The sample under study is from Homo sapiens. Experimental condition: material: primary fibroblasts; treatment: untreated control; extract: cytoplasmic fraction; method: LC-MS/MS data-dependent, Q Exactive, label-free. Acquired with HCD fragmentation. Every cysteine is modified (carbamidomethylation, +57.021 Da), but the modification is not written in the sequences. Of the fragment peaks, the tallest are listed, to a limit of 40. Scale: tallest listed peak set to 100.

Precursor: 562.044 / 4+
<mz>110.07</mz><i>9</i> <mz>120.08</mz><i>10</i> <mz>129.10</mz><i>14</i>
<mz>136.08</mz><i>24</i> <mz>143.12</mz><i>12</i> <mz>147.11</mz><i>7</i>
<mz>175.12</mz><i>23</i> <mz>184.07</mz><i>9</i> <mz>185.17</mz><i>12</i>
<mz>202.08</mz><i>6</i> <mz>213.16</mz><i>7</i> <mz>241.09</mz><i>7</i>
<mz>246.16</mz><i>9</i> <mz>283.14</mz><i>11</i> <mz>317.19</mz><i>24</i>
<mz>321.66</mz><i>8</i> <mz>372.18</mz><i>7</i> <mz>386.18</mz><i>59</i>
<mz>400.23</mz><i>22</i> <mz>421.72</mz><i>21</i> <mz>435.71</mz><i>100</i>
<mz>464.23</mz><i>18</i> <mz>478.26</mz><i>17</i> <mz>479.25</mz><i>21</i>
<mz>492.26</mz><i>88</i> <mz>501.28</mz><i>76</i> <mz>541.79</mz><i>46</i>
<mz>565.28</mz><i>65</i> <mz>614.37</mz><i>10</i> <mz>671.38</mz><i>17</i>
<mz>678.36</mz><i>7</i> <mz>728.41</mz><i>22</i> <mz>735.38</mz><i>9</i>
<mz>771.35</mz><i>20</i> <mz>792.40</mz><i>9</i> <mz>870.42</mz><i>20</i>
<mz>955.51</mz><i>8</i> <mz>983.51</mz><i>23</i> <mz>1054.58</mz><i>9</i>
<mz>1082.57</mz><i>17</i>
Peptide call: ARNHYEVLVLGGGSGGITM[+15.9949]AAR
Estimated probability: 99%
Next best: nothing close
Mods: oxidation on M19 | Molecular formula: C95H157N31O30S | Theoretical neutral mass: 2244.1433 Da | Backbone bonds with an ion: 14 of 21 | Protein's organism: Homo sapiens | Neutral mass: 2244.147 Da
Peak annotations:
<mz>110.07</mz><i>9</i>(immonium H) <mz>120.08</mz><i>10</i>(?) <mz>129.10</mz><i>14</i>(?)
<mz>136.08</mz><i>24</i>(immonium Y) <mz>143.12</mz><i>12</i>(?) <mz>147.11</mz><i>7</i>(?)
<mz>175.12</mz><i>23</i>(y1) <mz>184.07</mz><i>9</i>(int(GGS-H2O)) <mz>185.17</mz><i>12</i>(int(VL-CO))
<mz>202.08</mz><i>6</i>(int(GGS)) <mz>213.16</mz><i>7</i>(int(VL)) <mz>241.09</mz><i>7</i>(?)
<mz>246.16</mz><i>9</i>(y2) <mz>283.14</mz><i>11</i>(y5++) <mz>317.19</mz><i>24</i>(y3)
<mz>321.66</mz><i>8</i>(b5++) <mz>372.18</mz><i>7</i>(?) <mz>386.18</mz><i>59</i>(b6++)
<mz>400.23</mz><i>22</i>(y4-CH4SO) <mz>421.72</mz><i>21</i>(?) <mz>435.71</mz><i>100</i>(b7++)
<mz>464.23</mz><i>18</i>(y4) <mz>478.26</mz><i>17</i>(?) <mz>479.25</mz><i>21</i>(b4)
<mz>492.26</mz><i>88</i>(b8++) <mz>501.28</mz><i>76</i>(y5-CH4SO) <mz>541.79</mz><i>46</i>(b9++)
<mz>565.28</mz><i>65</i>(y5) <mz>614.37</mz><i>10</i>(?) <mz>671.38</mz><i>17</i>(y7-CH4SO)
<mz>678.36</mz><i>7</i>(y6) <mz>728.41</mz><i>22</i>(y8-CH4SO) <mz>735.38</mz><i>9</i>(y7)
<mz>771.35</mz><i>20</i>(b6) <mz>792.40</mz><i>9</i>(y8) <mz>870.42</mz><i>20</i>(b7)
<mz>955.51</mz><i>8</i>(a8) <mz>983.51</mz><i>23</i>(b8) <mz>1054.58</mz><i>9</i>(a9)
<mz>1082.57</mz><i>17</i>(b9)